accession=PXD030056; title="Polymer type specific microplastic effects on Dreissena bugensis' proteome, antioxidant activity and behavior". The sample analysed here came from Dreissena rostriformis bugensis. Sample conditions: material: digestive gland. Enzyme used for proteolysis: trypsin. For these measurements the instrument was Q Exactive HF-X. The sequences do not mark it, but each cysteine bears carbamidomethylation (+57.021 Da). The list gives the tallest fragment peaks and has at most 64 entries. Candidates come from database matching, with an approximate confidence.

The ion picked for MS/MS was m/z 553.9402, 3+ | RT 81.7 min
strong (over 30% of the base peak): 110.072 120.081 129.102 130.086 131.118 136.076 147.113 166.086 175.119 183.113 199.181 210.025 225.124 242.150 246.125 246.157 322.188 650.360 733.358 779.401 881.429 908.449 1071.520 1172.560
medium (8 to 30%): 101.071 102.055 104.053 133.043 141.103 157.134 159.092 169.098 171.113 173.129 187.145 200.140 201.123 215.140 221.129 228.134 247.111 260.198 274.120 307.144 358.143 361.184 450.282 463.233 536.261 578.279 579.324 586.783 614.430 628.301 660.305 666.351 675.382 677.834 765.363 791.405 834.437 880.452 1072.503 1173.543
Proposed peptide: IQVM[Oxidation]TYEEAEKFR (0.99)
Molecular formula: C73H114N18O24S | Precursor error: +0.8 ppm | Explained intensity: 40% | Bonds covered: 11 of 12 | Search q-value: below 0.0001 | Precursor neutral mass: 1658.799 Da | Stretches of unproven order: I1-Q2
Fragment ions:
101.07 → imm. Q
102.06 → imm. E
104.05 → imm. M
120.08 → imm. F
136.08 → imm. Y
175.12 → y1
225.12 → b2-17
242.15 → b2
322.19 → y2
450.28 → y3
536.26 → y8^2
579.32 → y4
586.78 → y9^2
628.30 → y10-64^2
650.36 → y5
660.31 → y10^2
779.40 → y6
908.45 → y7
1071.52 → y8
1172.56 → y9